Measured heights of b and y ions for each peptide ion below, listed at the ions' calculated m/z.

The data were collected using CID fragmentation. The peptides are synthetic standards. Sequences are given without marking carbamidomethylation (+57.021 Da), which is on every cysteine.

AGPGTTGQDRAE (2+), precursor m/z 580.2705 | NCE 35
peak 219.098 40 "y2"
peak 375.199 200 "y3"
peak 384.188 40 "b5"
peak 439.204 10 "y8++"
peak 467.715 280 "y9++"
peak 471.225 90 "b10++"
peak 485.235 999 "b6"
peak 490.226 190 "y4"
peak 506.744 360 "b11++"
peak 542.257 20 "b7"
peak 544.752 30 "y11++"
peak 618.284 150 "y5"
peak 670.315 30 "b8"
peak 675.306 779 "y6"
peak 776.353 230 "y7"
peak 785.342 80 "b9"
peak 941.444 70 "b10"
peak 1012.481 40 "b11"

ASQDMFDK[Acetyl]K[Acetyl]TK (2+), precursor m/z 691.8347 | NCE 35
peak 248.160 90 "y2"
peak 287.135 20 "b3"
peak 402.162 150 "b4"
peak 418.266 280 "y3"
peak 425.737 20 "y6++"
peak 533.202 260 "b5"
peak 588.372 330 "y4"
peak 612.800 509 "y9++"
peak 618.782 10 "b10++"
peak 656.316 150 "y10++"
peak 680.271 230 "b6"
peak 703.398 629 "y5"
peak 795.298 130 "b7"
peak 850.467 999 "y6"
peak 965.403 120 "b8"
peak 981.507 370 "y7"
peak 1096.534 430 "y8"
peak 1135.509 150 "b9"
peak 1224.593 10 "y9"
peak 1236.557 180 "b10"

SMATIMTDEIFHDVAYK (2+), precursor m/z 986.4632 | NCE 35
peak 310.176 70 "y2"
peak 381.213 160 "y3"
peak 391.165 60 "b4"
peak 480.282 170 "y4"
peak 504.249 70 "b5"
peak 561.285 20 "y9++"
peak 595.309 210 "y5"
peak 618.798 40 "y10++"
peak 635.289 70 "b6"
peak 669.322 60 "y11++"
peak 689.312 10 "b12++"
peak 732.367 320 "y6"
peak 734.842 180 "y12++"
peak 736.337 70 "b7"
peak 746.826 50 "b13++"
peak 791.385 250 "y13++"
peak 796.360 60 "b14++"
peak 831.879 80 "b15++"
peak 841.908 519 "y14++"
peak 851.364 879 "b8"
peak 877.427 549 "y15++"
peak 879.436 599 "y7"
peak 913.410 120 "b16++"
peak 942.947 260 "y16++"
peak 992.520 110 "y8"
peak 1093.490 60 "b10"
peak 1121.563 400 "y9"
peak 1236.589 440 "y10"
peak 1240.559 30 "b11"
peak 1337.637 809 "y11"
peak 1377.618 150 "b12"
peak 1468.678 999 "y12"
peak 1492.645 200 "b13"
peak 1581.762 150 "y13"
peak 1591.713 280 "b14"
peak 1662.750 260 "b15"
peak 1682.809 50 "y14"
peak 1753.847 10 "y15"
peak 1825.813 130 "b16"

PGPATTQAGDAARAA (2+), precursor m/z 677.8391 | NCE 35
peak 252.134 80 "b3"
peak 317.193 70 "y3"
peak 323.171 120 "b4"
peak 388.230 90 "y4"
peak 424.219 70 "b5"
peak 459.267 609 "y5"
peak 516.757 30 "y11++"
peak 525.267 40 "b6"
peak 552.276 20 "y12++"
peak 574.294 110 "y6"
peak 597.797 380 "b13++"
peak 600.802 999 "y13++"
peak 629.313 270 "y14++"
peak 631.316 509 "y7"
peak 633.315 180 "b14++"
peak 653.325 90 "b7"
peak 702.353 529 "y8"
peak 724.362 100 "b8"
peak 781.384 20 "b9"
peak 830.411 320 "y9"
peak 896.411 450 "b10"
peak 931.459 589 "y10"
peak 967.448 30 "b11"
peak 1032.507 470 "y11"
peak 1038.485 40 "b12"
peak 1103.544 90 "y12"
peak 1200.597 70 "y13"
peak 1257.618 50 "y14"

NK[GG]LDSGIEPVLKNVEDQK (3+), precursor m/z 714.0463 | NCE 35
peak 275.171 130 "y2"
peak 357.188 240 "b2"
peak 390.198 60 "y3"
peak 470.272 150 "b3"
peak 486.243 20 "b8++"
peak 487.269 30 "y8++"
peak 519.241 40 "y4"
peak 536.803 10 "y9++"
peak 584.304 40 "b10++"
peak 585.299 470 "b4"
peak 618.309 40 "y5"
peak 640.846 200 "b11++"
peak 649.851 90 "y11++"
peak 672.331 30 "b5"
peak 704.893 60 "b12++"
peak 706.393 30 "y12++"
peak 729.353 30 "b6"
peak 732.352 100 "y6"
peak 734.904 120 "y13++"
peak 778.420 290 "y14++"
peak 811.449 70 "b14++"
peak 835.933 450 "y15++"
peak 842.437 60 "b7"
peak 860.447 70 "y7"
peak 875.970 100 "b15++"
peak 892.475 999 "y16++"
peak 933.484 200 "b16++"
peak 971.479 120 "b8"
peak 973.531 70 "y8"
peak 997.513 50 "b17++"
peak 1013.544 30 "y17++"
peak 1072.600 10 "y9"
peak 1167.600 30 "b10"
peak 1169.652 90 "y10"
peak 1280.684 30 "b11"
peak 1298.695 20 "y11"

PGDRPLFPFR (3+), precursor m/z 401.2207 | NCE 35
peak 175.119 30 "y1"
peak 210.124 60 "y3++"
peak 213.608 30 "b4++"
peak 270.108 30 "b3"
peak 283.658 10 "y4++"
peak 318.677 80 "b6++"
peak 322.187 30 "y2"
peak 388.726 20 "y6++"
peak 392.211 170 "b7++"
peak 419.240 270 "y3"
peak 426.210 20 "b4"
peak 440.737 30 "b8++"
peak 466.777 60 "y7++"
peak 514.272 20 "b9++"
peak 524.290 90 "y8++"
peak 552.801 999 "y9++"
peak 566.309 50 "y4"
peak 636.346 50 "b6"
peak 776.445 20 "y6"
peak 783.415 30 "b7"